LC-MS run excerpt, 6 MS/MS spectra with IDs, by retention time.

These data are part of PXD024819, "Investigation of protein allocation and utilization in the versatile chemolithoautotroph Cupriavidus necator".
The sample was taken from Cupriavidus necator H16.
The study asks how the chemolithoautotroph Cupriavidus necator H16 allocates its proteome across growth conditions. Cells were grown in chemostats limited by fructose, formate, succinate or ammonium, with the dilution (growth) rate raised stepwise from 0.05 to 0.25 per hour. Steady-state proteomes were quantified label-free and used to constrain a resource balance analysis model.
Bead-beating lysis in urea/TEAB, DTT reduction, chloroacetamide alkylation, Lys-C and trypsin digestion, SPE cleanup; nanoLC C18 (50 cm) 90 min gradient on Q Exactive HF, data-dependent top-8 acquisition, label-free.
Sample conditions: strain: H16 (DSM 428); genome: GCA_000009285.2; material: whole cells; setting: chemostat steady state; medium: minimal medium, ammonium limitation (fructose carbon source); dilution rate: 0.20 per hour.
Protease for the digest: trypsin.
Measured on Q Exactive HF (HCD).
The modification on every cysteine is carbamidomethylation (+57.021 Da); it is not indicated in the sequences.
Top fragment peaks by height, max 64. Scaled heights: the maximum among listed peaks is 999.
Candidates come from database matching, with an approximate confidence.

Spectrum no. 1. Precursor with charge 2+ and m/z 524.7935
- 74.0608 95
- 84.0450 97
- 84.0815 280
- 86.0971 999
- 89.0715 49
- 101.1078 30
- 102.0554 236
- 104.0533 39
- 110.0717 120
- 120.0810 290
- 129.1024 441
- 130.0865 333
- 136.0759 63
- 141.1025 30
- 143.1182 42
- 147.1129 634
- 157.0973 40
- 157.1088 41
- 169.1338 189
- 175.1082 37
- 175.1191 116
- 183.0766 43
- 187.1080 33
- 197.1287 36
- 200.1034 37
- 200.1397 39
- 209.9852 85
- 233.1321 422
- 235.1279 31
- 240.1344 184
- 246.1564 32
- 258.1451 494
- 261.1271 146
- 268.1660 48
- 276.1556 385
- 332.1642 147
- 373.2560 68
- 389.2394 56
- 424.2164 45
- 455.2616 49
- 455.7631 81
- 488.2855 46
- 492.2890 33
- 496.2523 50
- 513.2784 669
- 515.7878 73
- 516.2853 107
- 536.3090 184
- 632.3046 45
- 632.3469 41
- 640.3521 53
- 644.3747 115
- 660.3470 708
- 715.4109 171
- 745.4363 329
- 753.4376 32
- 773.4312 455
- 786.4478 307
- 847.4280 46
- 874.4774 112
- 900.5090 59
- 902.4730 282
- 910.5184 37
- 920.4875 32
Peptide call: RGAIDFIEK
Probability: 0.98
Mods: none
Protein: Response regulator transcription factor (H16_A1372, Q0KBW3)
Neutral mass: 1047.572 Da
Labelled peaks: 147.1129 is y1 +K | 276.1556 is y2 +E | 389.2394 is y3 +I | 536.3090 is y4 +F | 513.2784 is b5 | 660.3470 is b6 +F | 773.4312 is b7 +I | 902.4730 is b8 +E | 129.1024 is y1-H2O | 130.0865 is y1-NH3 | 258.1451 is y2-H2O | 496.2523 is b5-NH3 | 745.4363 is a7 | 874.4774 is a8 | 515.7878 is prec-H2O++ | 516.2853 is prec-NH3++ | 84.0450 is immonium E-H2O | 84.0815 is immonium K-NH3 | 86.0971 is immonium L/I | 101.1078 is immonium K | 102.0554 is immonium E | 120.0810 is immonium F

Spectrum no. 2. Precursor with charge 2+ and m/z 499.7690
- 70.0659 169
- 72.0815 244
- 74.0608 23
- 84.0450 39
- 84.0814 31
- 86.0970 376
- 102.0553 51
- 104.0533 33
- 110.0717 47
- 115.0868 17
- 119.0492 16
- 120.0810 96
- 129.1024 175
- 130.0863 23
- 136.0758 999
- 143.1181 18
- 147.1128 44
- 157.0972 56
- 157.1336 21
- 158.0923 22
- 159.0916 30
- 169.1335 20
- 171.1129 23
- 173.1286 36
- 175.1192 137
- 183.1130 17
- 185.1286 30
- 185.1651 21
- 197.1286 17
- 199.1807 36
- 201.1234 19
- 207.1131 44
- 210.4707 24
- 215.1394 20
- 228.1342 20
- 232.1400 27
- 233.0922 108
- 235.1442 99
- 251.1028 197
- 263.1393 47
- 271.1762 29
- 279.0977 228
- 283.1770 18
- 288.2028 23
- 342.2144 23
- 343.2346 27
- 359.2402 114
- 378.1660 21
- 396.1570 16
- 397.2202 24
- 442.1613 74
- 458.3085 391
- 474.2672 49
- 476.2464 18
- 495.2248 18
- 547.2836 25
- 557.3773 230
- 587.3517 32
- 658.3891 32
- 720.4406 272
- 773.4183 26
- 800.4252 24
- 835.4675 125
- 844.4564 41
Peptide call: YDYVVALR
Probability: 0.99
Mods: none
Protein: GMP synthase [glutamine-hydrolyzing] (guaA, Q0KA43)
Neutral mass: 997.523 Da
Labelled peaks: 175.1192 is y1 +R | 288.2028 is y2 +L | 359.2402 is y3 +A | 458.3085 is y4 +V | 557.3773 is y5 +V | 720.4406 is y6 +Y | 835.4675 is y7 +D | 279.0977 is b2 +YD | 442.1613 is b3 +Y | 158.0923 is y1-NH3 | 271.1762 is y2-NH3 | 342.2144 is y3-NH3 | 251.1028 is a2 | 143.1181 is internal VA-CO | 157.1336 is internal AL-CO | 171.1129 is internal VA | 185.1286 is internal AL | 235.1442 is internal YV-CO | 263.1393 is internal YV | 378.1660 is internal DYV | 72.0815 is immonium V | 86.0970 is immonium L/I | 136.0758 is immonium Y

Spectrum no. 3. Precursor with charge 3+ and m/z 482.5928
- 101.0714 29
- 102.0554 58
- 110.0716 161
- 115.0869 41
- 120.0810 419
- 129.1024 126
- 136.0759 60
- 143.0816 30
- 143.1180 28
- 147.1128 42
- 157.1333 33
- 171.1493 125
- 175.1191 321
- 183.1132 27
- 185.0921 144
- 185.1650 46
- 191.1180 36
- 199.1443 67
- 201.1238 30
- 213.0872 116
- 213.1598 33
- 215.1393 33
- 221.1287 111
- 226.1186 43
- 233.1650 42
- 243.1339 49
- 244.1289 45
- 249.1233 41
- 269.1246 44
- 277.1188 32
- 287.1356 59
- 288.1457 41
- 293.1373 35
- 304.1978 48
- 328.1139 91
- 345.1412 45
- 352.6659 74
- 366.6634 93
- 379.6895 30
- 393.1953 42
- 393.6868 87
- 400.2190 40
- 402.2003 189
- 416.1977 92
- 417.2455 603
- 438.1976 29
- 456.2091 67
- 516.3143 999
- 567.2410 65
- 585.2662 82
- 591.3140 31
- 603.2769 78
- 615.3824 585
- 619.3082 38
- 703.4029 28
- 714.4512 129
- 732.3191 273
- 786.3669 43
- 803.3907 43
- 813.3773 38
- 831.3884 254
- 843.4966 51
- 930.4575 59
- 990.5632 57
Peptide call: [Delta:H(2)C(2)]-ADDKFEVVVLER
Probability: 0.85
Close rivals: anything else [0.15]
Mods: an acetaldehyde adduct on the N-terminus
Protein: Elongation factor P (efp, Q0K8N9)
Neutral mass: 1444.757 Da
Labelled peaks: 175.1191 is y1 +R | 417.2455 is y3 +LE | 516.3143 is y4 +V | 615.3824 is y5 +V | 714.4512 is y6 +V | 843.4966 is y7 +E | 990.5632 is y8 +F | 213.0872 is b2 +[Delta:H(2)C(2)]-AD | 328.1139 is b3 +D | 456.2091 is b4 +K | 603.2769 is b5 +F | 732.3191 is b6 +E | 366.6634 is b6++ | 831.3884 is b7 +V | 416.1977 is b7++ | 930.4575 is b8 +V | 287.1356 is y2-NH3 | 400.2190 is y3-NH3 | 438.1976 is b4-H2O | 585.2662 is b5-H2O | 293.1373 is b5-H2O++ | 813.3773 is b7-H2O | 185.0921 is a2 | 803.3907 is a7 | 171.1493 is internal VV-CO | 185.1650 is internal VL-CO | 199.1443 is internal VV | 213.1598 is internal VL | 215.1393 is internal LE-CO | 243.1339 is internal LE | 244.1289 is internal DK | 249.1233 is internal FE-CO | 277.1188 is internal FE | 102.0554 is immonium E | 120.0810 is immonium F

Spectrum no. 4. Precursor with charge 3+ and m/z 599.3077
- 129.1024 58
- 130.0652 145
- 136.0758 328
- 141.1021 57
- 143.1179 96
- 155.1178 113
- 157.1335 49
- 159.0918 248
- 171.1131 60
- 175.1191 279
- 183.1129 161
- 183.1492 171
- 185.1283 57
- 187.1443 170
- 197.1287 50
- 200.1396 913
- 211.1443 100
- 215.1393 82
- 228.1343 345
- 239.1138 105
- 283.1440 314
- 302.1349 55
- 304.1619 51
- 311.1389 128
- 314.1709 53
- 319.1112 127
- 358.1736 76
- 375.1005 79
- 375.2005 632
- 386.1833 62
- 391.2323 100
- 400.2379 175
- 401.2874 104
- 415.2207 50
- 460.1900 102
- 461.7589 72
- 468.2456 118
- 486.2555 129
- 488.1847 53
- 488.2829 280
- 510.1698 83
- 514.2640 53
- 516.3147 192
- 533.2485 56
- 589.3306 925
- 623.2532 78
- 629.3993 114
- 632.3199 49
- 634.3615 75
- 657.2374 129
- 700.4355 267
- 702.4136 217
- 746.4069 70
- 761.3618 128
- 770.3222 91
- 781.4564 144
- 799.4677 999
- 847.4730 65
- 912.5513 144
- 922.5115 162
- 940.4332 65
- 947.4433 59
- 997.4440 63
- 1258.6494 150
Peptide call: THFFVEWM[Oxidation]ALDLIR via the M+2 peak
Probability: 0.99
Mods: oxidation on M8
Protein: Succinate dehydrogenase flavoprotein subunit (sdhA, Q0K8F9)
Neutral mass: 1794.901 Da (M+2 peak)
Labelled peaks: 175.1191 is y1 +R | 401.2874 is y3 +LI | 516.3147 is y4 +D | 629.3993 is y5 +L | 700.4355 is y6 +A | 847.4730 is y7 +M[Oxidation] | 239.1138 is b2 +TH | 386.1833 is b3 +F | 533.2485 is b4 +F | 632.3199 is b5 +V | 761.3618 is b6 +E | 947.4433 is b7 +W | 159.0918 is immonium W

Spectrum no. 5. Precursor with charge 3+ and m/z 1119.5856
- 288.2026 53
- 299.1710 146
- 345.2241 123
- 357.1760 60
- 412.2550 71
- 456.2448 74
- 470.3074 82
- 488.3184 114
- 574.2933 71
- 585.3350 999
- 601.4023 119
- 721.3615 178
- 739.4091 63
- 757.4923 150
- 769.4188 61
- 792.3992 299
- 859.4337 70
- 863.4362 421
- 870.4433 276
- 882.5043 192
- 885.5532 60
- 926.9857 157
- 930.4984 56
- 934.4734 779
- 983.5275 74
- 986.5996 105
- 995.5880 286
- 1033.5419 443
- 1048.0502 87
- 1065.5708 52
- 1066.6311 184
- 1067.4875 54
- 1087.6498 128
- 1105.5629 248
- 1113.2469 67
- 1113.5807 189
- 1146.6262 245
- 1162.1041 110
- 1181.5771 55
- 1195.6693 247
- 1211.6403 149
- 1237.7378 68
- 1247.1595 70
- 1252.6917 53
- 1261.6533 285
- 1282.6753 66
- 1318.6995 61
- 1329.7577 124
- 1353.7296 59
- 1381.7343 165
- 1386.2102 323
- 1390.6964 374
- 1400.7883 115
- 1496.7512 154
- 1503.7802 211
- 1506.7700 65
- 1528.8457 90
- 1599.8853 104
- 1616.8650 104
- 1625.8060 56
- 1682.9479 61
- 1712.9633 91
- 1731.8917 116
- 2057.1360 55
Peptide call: RVTIDPSLLAEGEDKDLLEDLVAAAFNDAVR via the M+1 peak
Probability: 0.99
Mods: none
Neutral mass: 3355.735 Da (M+1 peak)
Labelled peaks: 345.2241 is y3 +AVR | 574.2933 is y5 +ND | 721.3615 is y6 +F | 792.3992 is y7 +A | 863.4362 is y8 +A | 934.4734 is y9 +A | 1033.5419 is y10 +V | 1146.6262 is y11 +L | 1261.6533 is y12 +D | 1390.6964 is y13 +E | 1503.7802 is y14 +L | 1616.8650 is y15 +L | 1731.8917 is y16 +D | 930.4984 is y17++ +K | 1386.2102 is y26++ | 470.3074 is b4 | 585.3350 is b5 +D | 769.4188 is b7 +PS | 882.5043 is b8 +L | 995.5880 is b9 +L | 1066.6311 is b10 +A | 1195.6693 is b11 +E | 1252.6917 is b12 +G | 1381.7343 is b13 +E | 1496.7512 is b14 +D | 870.4433 is b16++ +KD | 926.9857 is b17++ +L | 983.5275 is b18++ +L | 1048.0502 is b19++ +E | 1105.5629 is b20++ +D | 1162.1041 is b21++ +L | 1211.6403 is b22++ +V | 1247.1595 is b23++ +A | 1282.6753 is b24++ +A | 1353.7296 is a13 | 1113.2469 is prec-H2O+++ | 1113.5807 is prec-NH3+++

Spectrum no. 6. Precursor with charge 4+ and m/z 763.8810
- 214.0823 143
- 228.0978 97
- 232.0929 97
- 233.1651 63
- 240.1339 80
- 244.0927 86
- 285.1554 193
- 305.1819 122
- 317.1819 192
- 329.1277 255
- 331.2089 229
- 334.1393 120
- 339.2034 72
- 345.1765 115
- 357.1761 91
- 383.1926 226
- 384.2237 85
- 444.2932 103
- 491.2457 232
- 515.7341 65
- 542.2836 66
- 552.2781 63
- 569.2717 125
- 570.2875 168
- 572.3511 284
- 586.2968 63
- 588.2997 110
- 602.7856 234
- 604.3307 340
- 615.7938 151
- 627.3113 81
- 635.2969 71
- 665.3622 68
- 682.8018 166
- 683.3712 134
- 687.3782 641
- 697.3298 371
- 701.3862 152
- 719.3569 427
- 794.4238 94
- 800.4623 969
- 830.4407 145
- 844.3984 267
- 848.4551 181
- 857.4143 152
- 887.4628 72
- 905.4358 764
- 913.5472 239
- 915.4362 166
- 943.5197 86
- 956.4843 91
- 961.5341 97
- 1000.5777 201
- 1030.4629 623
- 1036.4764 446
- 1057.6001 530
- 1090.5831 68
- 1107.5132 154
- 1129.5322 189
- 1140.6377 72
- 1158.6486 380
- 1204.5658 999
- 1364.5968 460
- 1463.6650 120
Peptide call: SSGIGSVLFIENVGNLVCPAMWDLGESAK via the M+2 peak
Probability: 0.99
Mods: only the fixed ones
Protein: Hydrogenase maturation factor HypB (hypB, P31902)
Neutral mass: 3051.495 Da (M+2 peak)
Labelled peaks: 305.1819 is y3 +SAK | 491.2457 is y5 +GE | 604.3307 is y6 +L | 719.3569 is y7 +D | 905.4358 is y8 +W | 1036.4764 is y9 +M | 1107.5132 is y10 +A | 1204.5658 is y11 +P | 602.7856 is y11++ | 1364.5968 is y12 +C | 682.8018 is y12++ | 1463.6650 is y13 +V | 232.0929 is b3 +SSG | 345.1765 is b4 +I | 588.2997 is b7 +GSV | 701.3862 is b8 +L | 848.4551 is b9 +F | 961.5341 is b10 +I | 1090.5831 is b11 +E | 915.4362 is y17-NH3++ | 214.0823 is b3-H2O | 570.2875 is b7-H2O | 683.3712 is b8-H2O | 830.4407 is b9-H2O | 943.5197 is b10-H2O | 317.1819 is a4 | 244.0927 is internal EN | 285.1554 is internal GNL | 329.1277 is internal CPA | 357.1761 is internal IEN | 384.2237 is internal VGNL